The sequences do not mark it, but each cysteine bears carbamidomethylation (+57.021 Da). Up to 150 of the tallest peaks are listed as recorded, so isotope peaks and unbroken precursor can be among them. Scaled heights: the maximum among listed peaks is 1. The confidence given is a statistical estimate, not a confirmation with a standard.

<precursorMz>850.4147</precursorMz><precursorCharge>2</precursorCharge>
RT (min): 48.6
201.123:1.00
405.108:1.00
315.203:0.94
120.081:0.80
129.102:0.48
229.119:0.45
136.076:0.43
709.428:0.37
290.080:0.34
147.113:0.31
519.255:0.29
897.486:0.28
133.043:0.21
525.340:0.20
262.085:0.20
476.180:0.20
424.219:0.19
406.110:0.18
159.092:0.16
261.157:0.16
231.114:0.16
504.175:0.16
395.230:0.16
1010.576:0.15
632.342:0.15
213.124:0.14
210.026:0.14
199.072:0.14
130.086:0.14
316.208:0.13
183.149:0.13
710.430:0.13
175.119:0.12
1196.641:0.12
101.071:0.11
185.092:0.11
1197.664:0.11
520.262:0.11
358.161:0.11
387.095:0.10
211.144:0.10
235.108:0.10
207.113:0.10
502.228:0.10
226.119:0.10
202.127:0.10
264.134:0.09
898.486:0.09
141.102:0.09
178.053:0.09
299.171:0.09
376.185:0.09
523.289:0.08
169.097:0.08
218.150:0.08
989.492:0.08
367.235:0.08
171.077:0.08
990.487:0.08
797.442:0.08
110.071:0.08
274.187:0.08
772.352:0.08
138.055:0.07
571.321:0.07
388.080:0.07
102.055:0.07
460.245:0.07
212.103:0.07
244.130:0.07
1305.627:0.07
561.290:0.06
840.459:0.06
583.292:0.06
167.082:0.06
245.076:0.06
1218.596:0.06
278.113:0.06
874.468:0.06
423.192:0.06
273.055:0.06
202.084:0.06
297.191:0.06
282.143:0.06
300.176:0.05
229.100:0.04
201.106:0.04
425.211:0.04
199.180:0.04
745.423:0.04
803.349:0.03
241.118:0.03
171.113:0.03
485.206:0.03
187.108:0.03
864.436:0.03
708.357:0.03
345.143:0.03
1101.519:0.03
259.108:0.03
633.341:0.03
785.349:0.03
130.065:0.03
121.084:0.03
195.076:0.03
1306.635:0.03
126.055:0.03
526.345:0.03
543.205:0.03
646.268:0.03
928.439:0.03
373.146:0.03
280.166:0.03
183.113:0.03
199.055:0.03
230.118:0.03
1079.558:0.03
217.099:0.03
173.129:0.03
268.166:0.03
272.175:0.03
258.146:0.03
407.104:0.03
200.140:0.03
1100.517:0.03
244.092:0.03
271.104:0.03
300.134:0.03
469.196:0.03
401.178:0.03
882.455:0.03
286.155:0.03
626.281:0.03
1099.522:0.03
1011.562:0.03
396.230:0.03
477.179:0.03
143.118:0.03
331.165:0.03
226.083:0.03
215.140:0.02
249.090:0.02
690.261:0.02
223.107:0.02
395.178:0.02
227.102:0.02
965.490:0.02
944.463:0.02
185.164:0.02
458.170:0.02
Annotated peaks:
m/z 102.055: imm(E)
m/z 129.102: y1-H2O
m/z 130.086: y1-NH3
m/z 133.043: a1
m/z 141.102: internal PA-CO
m/z 143.118: internal LG-CO
m/z 147.113: y1
m/z 159.092: imm(W)
m/z 167.082: internal PS-H2O
m/z 169.097: internal PA
m/z 171.113: internal LG
m/z 183.149: internal PI-CO
m/z 185.092: internal PS
m/z 200.140: y2-H2O
m/z 201.106: internal MP-CO
m/z 201.123: y2-NH3
m/z 202.127: y2-NH3 M+1
m/z 211.144: internal PI
m/z 218.150: y2
m/z 229.100: internal MP
m/z 245.076: internal ED
m/z 262.085: a2
m/z 264.134: internal PSP-H2O
m/z 282.143: internal PSP
m/z 286.155: internal VW
m/z 290.080: b2
m/z 297.191: y3-H2O
m/z 315.203: y3
m/z 316.208: y3 M+1
m/z 387.095: b3-H2O
m/z 395.230: internal PSPI
m/z 396.230: internal PSPI M+1
m/z 405.108: b3
m/z 406.110: b3 M+1
m/z 476.180: a4
m/z 477.179: a4 M+1
m/z 504.175: b4
m/z 525.340: y5
m/z 526.345: y5 M+1
m/z 690.261: b5
m/z 709.428: y7
m/z 710.430: y7 M+1
m/z 803.349: b6
m/z 840.459: y8
m/z 897.486: y9
m/z 898.486: y9 M+1
m/z 1010.576: y10
m/z 1196.641: y11
Putative peptide: CEDVWLGMPSPIPAK (confident, 99%)
Modifications: only the fixed ones
Chemical formula: C76H118N18O22S2
Precursor mass error: +2.3 ppm
Share of listed intensity explained: 53%
Bond coverage: 11 of 14
Source protein: EF-hand domain-containing family member C2 (EFHC2, Q5JST6)
Location: 718-732
Residues whose order the peaks leave open: C1-E2, P9-S10, P11-I12

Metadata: The sample originates from Homo sapiens. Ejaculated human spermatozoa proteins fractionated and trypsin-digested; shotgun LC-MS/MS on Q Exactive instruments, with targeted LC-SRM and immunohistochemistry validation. The sample: material: ejaculated spermatozoa. Digestion was done with trypsin. Fragmentation method: HCD.